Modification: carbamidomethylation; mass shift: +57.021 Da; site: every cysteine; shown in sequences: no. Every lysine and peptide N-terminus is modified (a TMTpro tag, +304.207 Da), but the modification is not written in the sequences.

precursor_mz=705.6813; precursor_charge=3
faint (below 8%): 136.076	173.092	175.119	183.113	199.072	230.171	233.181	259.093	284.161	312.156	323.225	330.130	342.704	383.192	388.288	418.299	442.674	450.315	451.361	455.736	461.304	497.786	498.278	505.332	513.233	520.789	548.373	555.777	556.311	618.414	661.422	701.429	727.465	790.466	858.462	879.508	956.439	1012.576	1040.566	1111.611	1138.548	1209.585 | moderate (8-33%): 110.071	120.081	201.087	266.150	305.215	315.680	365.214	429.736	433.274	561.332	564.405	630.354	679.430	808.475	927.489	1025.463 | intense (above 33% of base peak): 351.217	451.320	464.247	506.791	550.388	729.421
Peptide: QQS[+79.9663]VES[+79.9663]LAEEVK
Confidence in the match: firm, 99%
Formula: C72[13C]14H147N17[15N]4O35P2
From protein: Nesprin-2 (SYNE2, Q8WXH0)
Position in protein: 2779-2790
Neutral mass: 2114.022 Da
Order not fixed by the main ion series: S3-E5, S6-L7
Matched peaks: 451.32 y(1), 550.39 y(2), 679.43 y(3), 808.48 y(4), 879.51 y(5), 433.27 b(1), 561.33 b(2), 956.44 b(5), 661.42 y(3)-H2O, 790.47 y(4)-H2O, 630.35 b(3)-H3PO4, 729.42 b(4)-H3PO4, 858.46 b(5)-H3PO4, 1025.46 b(6)-H3PO4, 1138.55 b(7)-H3PO4, 1209.59 b(8)-H3PO4, 173.09 internal AE-CO, 201.09 internal AE, 259.09 internal EE, 330.13 internal AEE, 305.22 whole tag

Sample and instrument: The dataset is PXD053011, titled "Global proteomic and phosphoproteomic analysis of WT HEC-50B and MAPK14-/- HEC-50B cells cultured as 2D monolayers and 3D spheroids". The sample was obtained from Homo sapiens. Sample details: strain: HEC-50B; material: cells; time: 12 days culture; extract: phosphopeptides (Fe-NTA enrichment); mixed conditions: wild type and MAPK14 knockout, 2D monolayer and 3D spheroid; fraction: 3. Protease: trypsin. Peptides were fragmented with HCD and the spectra were recorded on Orbitrap Exploris 480.